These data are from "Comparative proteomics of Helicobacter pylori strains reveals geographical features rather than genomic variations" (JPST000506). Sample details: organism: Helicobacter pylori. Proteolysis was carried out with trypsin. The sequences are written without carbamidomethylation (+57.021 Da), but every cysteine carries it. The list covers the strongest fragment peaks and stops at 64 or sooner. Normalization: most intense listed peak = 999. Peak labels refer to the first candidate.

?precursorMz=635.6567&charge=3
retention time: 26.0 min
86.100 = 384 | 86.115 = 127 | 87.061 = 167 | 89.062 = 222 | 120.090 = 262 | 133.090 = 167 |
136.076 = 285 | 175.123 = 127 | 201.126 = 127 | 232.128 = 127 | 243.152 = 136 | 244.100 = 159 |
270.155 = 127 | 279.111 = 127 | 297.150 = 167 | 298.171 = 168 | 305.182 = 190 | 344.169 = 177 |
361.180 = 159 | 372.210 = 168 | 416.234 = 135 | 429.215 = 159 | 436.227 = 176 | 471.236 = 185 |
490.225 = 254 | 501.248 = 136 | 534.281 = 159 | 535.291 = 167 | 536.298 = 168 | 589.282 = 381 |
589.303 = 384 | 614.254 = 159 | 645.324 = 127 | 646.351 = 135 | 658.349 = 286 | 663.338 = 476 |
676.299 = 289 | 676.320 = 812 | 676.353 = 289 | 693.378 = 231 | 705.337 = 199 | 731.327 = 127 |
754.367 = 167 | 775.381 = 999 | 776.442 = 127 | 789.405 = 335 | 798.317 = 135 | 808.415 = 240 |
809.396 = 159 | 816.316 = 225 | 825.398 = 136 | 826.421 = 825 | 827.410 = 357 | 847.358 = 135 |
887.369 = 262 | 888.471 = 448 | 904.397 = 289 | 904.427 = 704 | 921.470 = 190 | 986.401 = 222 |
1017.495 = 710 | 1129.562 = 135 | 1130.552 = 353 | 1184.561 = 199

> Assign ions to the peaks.
361.180 is y3 +EGR, 490.225 is y4 +E, 589.303 is y5 +V, 676.320 is y6 +S, 775.381 is y7 +V, 888.471 is y8 +L, 825.398 is y15 2+, 658.349 is b6, 789.405 is b7 +M, 904.427 is b8 +D, 1017.495 is b9 +L, 436.227 is y8-NH3 2+, 887.369 is b8-NH3

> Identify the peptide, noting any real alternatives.
RVN(deam)SSLMDLLVSVEEGR
ID confidence: highly likely, 90%

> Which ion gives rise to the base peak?
The ion observed at m/z 775.381 is y7. It represents the last 7 residues (VSVEEGR), charge 1+.

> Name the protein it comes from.
Outer membrane protein assembly factor BamA (bamA, O25369, Helicobacter pylori), residues 451 to 467.

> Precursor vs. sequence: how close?
m/z (calc) = 635.6631; error = -10.0 ppm.